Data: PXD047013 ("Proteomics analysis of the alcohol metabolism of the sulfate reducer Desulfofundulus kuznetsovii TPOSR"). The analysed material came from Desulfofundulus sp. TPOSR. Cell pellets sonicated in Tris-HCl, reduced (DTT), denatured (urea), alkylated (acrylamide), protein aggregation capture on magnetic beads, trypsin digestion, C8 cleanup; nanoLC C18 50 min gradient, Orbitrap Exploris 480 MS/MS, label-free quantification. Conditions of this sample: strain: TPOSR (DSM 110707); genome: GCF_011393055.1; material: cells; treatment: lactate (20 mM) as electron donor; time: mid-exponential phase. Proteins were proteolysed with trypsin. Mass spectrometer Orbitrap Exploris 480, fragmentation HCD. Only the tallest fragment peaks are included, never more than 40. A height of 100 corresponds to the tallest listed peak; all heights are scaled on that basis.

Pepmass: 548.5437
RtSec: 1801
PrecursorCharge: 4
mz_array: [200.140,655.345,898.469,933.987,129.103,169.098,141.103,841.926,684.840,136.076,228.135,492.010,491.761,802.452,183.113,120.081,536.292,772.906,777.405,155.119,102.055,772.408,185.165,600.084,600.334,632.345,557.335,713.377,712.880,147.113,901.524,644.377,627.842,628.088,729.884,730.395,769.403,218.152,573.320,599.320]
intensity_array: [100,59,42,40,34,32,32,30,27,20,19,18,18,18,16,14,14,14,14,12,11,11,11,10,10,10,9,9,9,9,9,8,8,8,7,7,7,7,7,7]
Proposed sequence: NLPALEEGERYFKSPEIAK 0.99
Precursor error: +6.2 ppm
Explained intensity: 73%
Precursor neutral mass: 2190.146 Da
Marked peaks: Imm-E = 102.06, Imm-F = 120.08, y1-H2O = 129.10, Imm-Y = 136.08, int. PA-CO = 141.10, y1 = 147.11, int. PA = 169.10, a2 = 200.14, y2 = 218.15, b2 = 228.14, y17 4+ = 491.76, y17 4+ M+1 = 492.01, y5 = 557.34, y15 3+ = 599.32, y17 3+ = 655.35, y12 2+ = 712.88, y12 2+ M+1 = 713.38, y13 2+ = 777.41, y14 2+ = 841.93, y15 2+ = 898.47, y8-H2O = 901.52, y16 2+ = 933.99